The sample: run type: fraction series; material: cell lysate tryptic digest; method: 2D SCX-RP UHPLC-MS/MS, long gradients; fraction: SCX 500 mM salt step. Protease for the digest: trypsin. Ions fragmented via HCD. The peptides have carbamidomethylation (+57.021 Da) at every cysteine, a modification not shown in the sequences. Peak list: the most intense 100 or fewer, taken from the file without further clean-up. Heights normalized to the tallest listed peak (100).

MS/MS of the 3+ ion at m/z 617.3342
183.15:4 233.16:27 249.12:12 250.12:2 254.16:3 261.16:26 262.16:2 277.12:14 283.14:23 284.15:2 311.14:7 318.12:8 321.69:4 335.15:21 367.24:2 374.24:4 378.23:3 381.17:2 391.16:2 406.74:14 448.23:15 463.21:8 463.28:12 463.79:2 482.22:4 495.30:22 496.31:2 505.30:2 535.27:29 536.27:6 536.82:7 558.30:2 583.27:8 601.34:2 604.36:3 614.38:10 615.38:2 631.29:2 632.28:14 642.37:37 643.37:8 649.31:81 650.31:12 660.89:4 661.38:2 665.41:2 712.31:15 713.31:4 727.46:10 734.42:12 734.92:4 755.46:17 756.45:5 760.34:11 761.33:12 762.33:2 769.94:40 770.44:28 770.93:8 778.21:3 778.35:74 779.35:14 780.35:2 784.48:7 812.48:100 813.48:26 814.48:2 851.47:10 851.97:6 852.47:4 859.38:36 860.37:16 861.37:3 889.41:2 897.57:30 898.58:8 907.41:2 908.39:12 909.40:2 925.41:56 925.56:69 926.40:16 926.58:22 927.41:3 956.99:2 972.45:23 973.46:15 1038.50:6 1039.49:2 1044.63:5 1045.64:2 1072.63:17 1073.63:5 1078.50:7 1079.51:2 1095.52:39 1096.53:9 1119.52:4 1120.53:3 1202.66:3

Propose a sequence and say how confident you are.
RPLQFLGLFENSLCR - almost certain, 99%

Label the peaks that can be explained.
335.15 y2, 448.23 y3, 535.27 y4, 649.31 y5, 778.35 y6, 925.41 y7, 463.21 y7(2+), 1038.50 y8, 1095.52 y9, 254.16 b2, 367.24 b3, 495.30 b4, 642.37 b5, 321.69 b5(2+), 755.46 b6, 378.23 b6(2+), 812.48 b7, 406.74 b7(2+), 925.56 b8, 463.28 b8(2+), 1072.63 b9, 536.82 b9(2+), 601.34 b10(2+), 318.12 y2-NH3, 631.29 y5-H2O, 632.28 y5-NH3, 760.34 y6-H2O, 761.33 y6-NH3, 907.41 y7-H2O, 908.39 y7-NH3, 1078.50 y9-NH3, 614.38 a5, 727.46 a6, 784.48 a7, 897.57 a8, 1044.63 a9, 233.16 int. FL-CO, 249.12 int. FE-CO, 261.16 int. FL, 277.12 int. FE, 391.16 int. FEN, 262.16 int. FL 13C, 463.79 b8(2+) 13C, 496.31 b4 13C, 536.27 y4 13C, 615.38 a5 13C, 643.37 b5 13C, 650.31 y5 13C, 756.45 b6 13C, 762.33 y6-NH3 13C, 779.35 y6 13C, 780.35 y6 13C2, 813.48 b7 13C, 814.48 b7 13C2, 898.58 a8 13C, 909.40 y7-NH3 13C, 926.58 b8 13C, 1039.49 y8 13C, 1045.64 a9 13C, 1073.63 b9 13C, 1079.51 y9-NH3 13C, 1096.53 y9 13C